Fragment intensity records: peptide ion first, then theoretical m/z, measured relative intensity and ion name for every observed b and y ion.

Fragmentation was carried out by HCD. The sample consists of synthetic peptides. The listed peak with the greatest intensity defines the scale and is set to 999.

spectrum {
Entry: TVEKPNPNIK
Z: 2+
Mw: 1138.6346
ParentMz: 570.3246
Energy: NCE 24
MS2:
- ion 682.388: 999 <y6>
- ion 939.526: 539 <y8>
- ion 470.267: 519 <y8^2>
- ion 201.123: 410 <b2>
- ion 810.483: 180 <y7>
- ion 147.113: 160 <y1>
- ion 330.166: 160 <b3>
- ion 993.536: 140 <b9>
- ion 405.745: 130 <y7^2>
- ion 880.452: 120 <b8>
- ion 440.730: 100 <b8^2>
- ion 471.293: 100 <y4>
- ion 519.801: 100 <y9^2>
- ion 260.197: 60 <y2>
- ion 669.357: 60 <b6>
- ion 458.261: 50 <b4>
- ion 497.272: 40 <b9^2>
- ion 585.336: 30 <y5>
}

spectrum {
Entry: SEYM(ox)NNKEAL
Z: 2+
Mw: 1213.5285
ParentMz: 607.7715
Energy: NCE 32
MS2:
- ion 217.082: 999 <b2>
- ion 132.102: 619 <y1>
- ion 203.139: 460 <y2>
- ion 688.362: 370 <y6>
- ion 835.398: 330 <y7>
- ion 380.145: 320 <b3>
- ion 998.461: 260 <y8>
- ion 1012.404: 250 <b8>
- ion 460.277: 160 <y4>
- ion 1083.441: 130 <b9>
- ion 574.320: 120 <y5>
- ion 499.734: 110 <y8^2>
- ion 527.181: 110 <b4>
- ion 755.266: 90 <b6>
- ion 506.706: 70 <b8^2>
- ion 442.184: 60 <b7^2>
- ion 883.361: 60 <b7>
- ion 542.224: 30 <b9^2>
- ion 641.224: 30 <b5>
- ion 418.203: 20 <y7^2>
}

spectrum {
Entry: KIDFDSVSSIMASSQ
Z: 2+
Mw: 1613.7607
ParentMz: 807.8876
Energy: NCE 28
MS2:
- ion 147.076: 999 <y1>
- ion 234.108: 420 <y2>
- ion 1092.557: 140 <b10>
- ion 321.140: 120 <y3>
- ion 523.218: 90 <y5>
- ion 805.409: 80 <b7>
- ion 1223.598: 70 <b11>
- ion 1294.635: 70 <b12>
- ion 392.178: 60 <y4>
- ion 612.302: 50 <b11^2>
- ion 892.441: 50 <b8>
- ion 979.473: 50 <b9>
- ion 546.782: 30 <b10^2>
- ion 636.302: 30 <y6>
- ion 1381.667: 30 <b13>
- ion 242.186: 20 <b2>
- ion 357.213: 20 <b3>
}

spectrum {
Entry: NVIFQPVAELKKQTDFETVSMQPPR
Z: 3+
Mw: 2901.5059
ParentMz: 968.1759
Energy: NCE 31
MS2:
- ion 214.119: 999 <b2>
- ion 1151.099: 829 <y20^2>
- ion 327.203: 759 <b3>
- ion 1288.662: 380 <y22^2>
- ion 369.224: 330 <y3>
- ion 715.356: 250 <y6>
- ion 1191.583: 240 <y10>
- ion 175.119: 230 <y1>
- ion 1407.657: 220 <y12>
- ion 1535.716: 220 <y13>
- ion 915.472: 170 <y8>
- ion 1044.514: 150 <y9>
- ion 1663.811: 150 <y14>
- ion 814.424: 140 <y7>
- ion 1345.205: 130 <y23^2>
- ion 474.271: 120 <b4>
- ion 896.457: 120 <y15^2>
- ion 497.283: 100 <y4>
- ion 1791.906: 90 <y15>
- ion 272.172: 70 <y2>
- ion 832.409: 70 <y14^2>
- ion 1215.128: 70 <y21^2>
- ion 628.324: 50 <y5>
- ion 1053.038: 50 <y18^2>
}

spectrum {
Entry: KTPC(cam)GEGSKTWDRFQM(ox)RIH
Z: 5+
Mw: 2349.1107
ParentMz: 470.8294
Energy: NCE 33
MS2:
- ion 703.343: 999 <y10^2>
- ion 156.077: 954 <y1>
- ion 652.819: 681 <y9^2>
- ion 559.947: 636 <y13^3>
- ion 621.969: 636 <y15^3>
- ion 230.150: 500 <b2>
- ion 675.312: 454 <y16^3>
- ion 327.203: 272 <b3>
- ion 502.266: 227 <y7^2>
- ion 559.780: 227 <y8^2>
- ion 469.231: 182 <y10^3>
- ion 511.930: 182 <y11^3>
- ion 602.962: 182 <y14^3>
- ion 544.255: 136 <b5>
- ion 642.626: 136 <b16^3>
- ion 767.391: 136 <y11^2>
- ion 839.418: 136 <y13^2>
- ion 269.161: 91 <y2>
- ion 487.233: 91 <b4>
- ion 540.940: 91 <y12^3>
- ion 335.180: 45 <y7^3>
- ion 425.262: 45 <y3>
- ion 572.297: 45 <y4>
- ion 707.663: 45 <y17^3>
- ion 932.450: 45 <y15^2>
}

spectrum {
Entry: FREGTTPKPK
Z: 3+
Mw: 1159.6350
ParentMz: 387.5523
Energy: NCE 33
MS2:
- ion 244.166: 999 <y2>
- ion 591.289: 340 <b5>
- ion 469.313: 330 <y4>
- ion 490.241: 200 <b4>
- ion 235.160: 150 <y4^2>
- ion 147.113: 130 <y1>
- ion 372.261: 120 <y3>
- ion 692.336: 90 <b6>
- ion 304.177: 80 <b2>
- ion 433.219: 50 <b3>
- ion 570.361: 50 <y5>
- ion 285.684: 20 <y5^2>
- ion 245.624: 10 <b4^2>
- ion 296.148: 10 <b5^2>
- ion 917.484: 10 <b8>
}

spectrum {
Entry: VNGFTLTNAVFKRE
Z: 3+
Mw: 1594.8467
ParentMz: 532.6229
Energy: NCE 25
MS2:
- ion 691.875: 999 <y12^2>
- ion 589.830: 769 <y10^2>
- ion 748.896: 480 <y13^2>
- ion 539.306: 220 <y9^2>
- ion 214.119: 180 <b2>
- ion 663.364: 180 <y11^2>
- ion 482.764: 120 <y8^2>
- ion 847.431: 90 <b8>
- ion 579.325: 70 <y4>
- ion 271.140: 60 <b3>
- ion 432.240: 40 <y7^2>
- ion 964.521: 40 <y8>
- ion 148.060: 30 <y1>
- ion 678.393: 30 <y5>
- ion 863.473: 30 <y7>
- ion 304.162: 20 <y2>
}

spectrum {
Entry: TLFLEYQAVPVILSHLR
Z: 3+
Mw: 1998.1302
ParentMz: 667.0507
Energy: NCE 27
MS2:
- ion 934.583: 999 <y8>
- ion 215.139: 480 <b2>
- ion 893.007: 360 <y15^2>
- ion 467.795: 340 <y8^2>
- ion 362.207: 250 <b3>
- ion 762.930: 220 <y13^2>
- ion 698.409: 210 <y12^2>
- ion 819.472: 200 <y14^2>
- ion 512.294: 90 <y4>
- ion 625.378: 90 <y5>
- ion 738.462: 90 <y6>
- ion 1104.689: 90 <y10>
- ion 616.877: 80 <y11^2>
- ion 1033.652: 80 <y9>
- ion 966.493: 70 <b8>
- ion 517.329: 50 <y9^2>
- ion 552.848: 50 <y10^2>
- ion 604.334: 50 <b5>
- ion 475.292: 40 <b4>
- ion 837.531: 30 <y7>
- ion 895.456: 30 <b7>
- ion 1232.747: 30 <y11>
- ion 175.119: 20 <y1>
- ion 369.735: 20 <y6^2>
- ion 425.262: 20 <y3>
- ion 767.397: 20 <b6>
- ion 1065.562: 20 <b9>
- ion 288.203: 10 <y2>
- ion 1395.811: 10 <y12>
}

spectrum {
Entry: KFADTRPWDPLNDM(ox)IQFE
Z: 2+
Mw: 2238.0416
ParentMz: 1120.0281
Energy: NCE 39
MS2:
- ion 1117.542: 999 <b9>
- ion 148.060: 422 <y1>
- ion 719.383: 330 <b6>
- ion 295.129: 257 <y2>
- ion 462.235: 226 <b4>
- ion 778.878: 216 <b13^2>
- ion 559.275: 154 <b9^2>
- ion 423.187: 124 <y3>
- ion 276.171: 113 <b2>
- ion 347.208: 93 <b3>
- ion 664.343: 72 <b11^2>
- ion 721.365: 62 <b12^2>
- ion 1002.516: 62 <b8>
- ion 563.282: 51 <b5>
- ion 607.801: 41 <b10^2>
- ion 852.396: 41 <b14^2>
- ion 1327.679: 41 <b11>
- ion 536.271: 21 <y4>
- ion 683.307: 21 <y5>
}

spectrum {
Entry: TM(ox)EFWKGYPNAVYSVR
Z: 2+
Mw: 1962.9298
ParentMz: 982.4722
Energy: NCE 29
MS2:
- ion 1125.569: 999 <y10>
- ion 905.484: 669 <y8>
- ion 1253.664: 470 <y11>
- ion 525.201: 260 <b4>
- ion 378.133: 180 <b3>
- ion 1439.743: 170 <y12>
- ion 1059.460: 150 <b8>
- ion 175.119: 130 <y1>
- ion 249.090: 130 <b2>
- ion 858.431: 130 <y14^2>
- ion 1068.547: 130 <y9>
- ion 793.909: 110 <y13^2>
- ion 627.336: 90 <y11^2>
- ion 524.283: 70 <y4>
- ion 623.351: 70 <y5>
- ion 720.375: 70 <y12^2>
- ion 711.281: 50 <b5>
- ion 1586.811: 50 <y13>
}

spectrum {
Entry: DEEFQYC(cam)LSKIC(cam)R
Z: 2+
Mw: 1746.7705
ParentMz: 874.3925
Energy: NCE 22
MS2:
- ion 816.879: 999 <y12^2>
- ion 687.836: 989 <y10^2>
- ion 752.358: 789 <y11^2>
- ion 1099.539: 659 <y8>
- ion 936.475: 649 <y7>
- ion 374.119: 579 <b3>
- ion 663.361: 400 <y5>
- ion 335.150: 320 <y2>
- ion 521.188: 320 <b4>
- ion 614.302: 260 <y9^2>
- ion 776.445: 260 <y6>
- ion 448.234: 250 <y3>
- ion 649.246: 250 <b5>
- ion 245.077: 230 <b2>
- ion 812.310: 230 <b6>
- ion 1227.597: 220 <y9>
- ion 576.329: 200 <y4>
- ion 175.119: 160 <y1>
- ion 550.273: 80 <y8^2>
- ion 972.340: 70 <b7>
}